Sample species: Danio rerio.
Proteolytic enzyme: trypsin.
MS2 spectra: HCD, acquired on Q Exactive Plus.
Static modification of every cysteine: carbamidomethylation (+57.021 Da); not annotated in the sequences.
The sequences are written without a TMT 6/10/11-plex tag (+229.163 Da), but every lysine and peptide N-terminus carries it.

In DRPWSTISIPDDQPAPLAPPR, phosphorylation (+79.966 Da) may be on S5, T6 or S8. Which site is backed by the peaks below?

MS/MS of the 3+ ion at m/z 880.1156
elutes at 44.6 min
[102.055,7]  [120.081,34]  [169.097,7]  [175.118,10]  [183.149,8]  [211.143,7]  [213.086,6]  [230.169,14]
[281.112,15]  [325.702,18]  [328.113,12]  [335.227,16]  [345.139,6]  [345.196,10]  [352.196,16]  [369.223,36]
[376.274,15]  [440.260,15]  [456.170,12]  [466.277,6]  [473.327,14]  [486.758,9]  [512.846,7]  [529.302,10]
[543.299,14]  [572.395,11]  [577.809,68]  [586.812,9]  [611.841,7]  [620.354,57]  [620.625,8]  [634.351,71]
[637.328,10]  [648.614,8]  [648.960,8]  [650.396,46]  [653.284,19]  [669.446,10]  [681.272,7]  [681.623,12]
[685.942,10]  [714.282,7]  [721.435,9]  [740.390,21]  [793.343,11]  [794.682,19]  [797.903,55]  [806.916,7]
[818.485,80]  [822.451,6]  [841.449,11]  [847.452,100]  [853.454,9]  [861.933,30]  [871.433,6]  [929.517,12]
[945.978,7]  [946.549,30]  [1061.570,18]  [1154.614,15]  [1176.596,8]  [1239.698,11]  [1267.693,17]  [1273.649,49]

Putting the modification on S8 matches b(6)(2+) at 486.758 and b(7)(2+) at 543.299; putting it on T6 does not. Ion(s) b(6)(2+) at 486.758 and b(7)(2+) at 543.299: match for S8, no match for S5. The answer is S8, corresponding to DRPWSTIS[Phospho]IPDDQPAPLAPPR.

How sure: firm
Fragment assignments: 169.10 (internal PA), 175.12 (y(1)), 183.15 (internal IP-CO), 211.14 (internal IP), 213.09 (internal PD), 230.17 (tag ion), 325.70 (y(6)(2+)), 328.11 (internal PDD), 345.20 (b(1)), 352.20 (y(3)-NH3), 369.22 (y(3)), 440.26 (y(4)), 456.17 (internal PDDQ), 486.76 (b(6)(2+)), 543.30 (b(7)(2+)), 577.81 (b(8)-H3PO4(2+)), 634.35 (b(9)-H3PO4(2+)), 637.33 (y(12)(2+)), 650.40 (y(6)), 721.44 (y(7)), 740.39 (b(11)-H3PO4(2+)), 797.90 (b(12)-H3PO4(2+)), 818.49 (y(8)), 847.45 (precursor-H3PO4(3+)), 853.45 (b(5)-H2O), 861.93 (b(13)-H3PO4(2+)), 929.52 (y(9)-NH3), 945.98 (b(15)-H3PO4(2+)), 946.55 (y(9)), 1061.57 (y(10)), 1154.61 (b(8)-H3PO4), 1176.60 (y(11)), 1267.69 (b(9)-H3PO4), 1273.65 (y(12))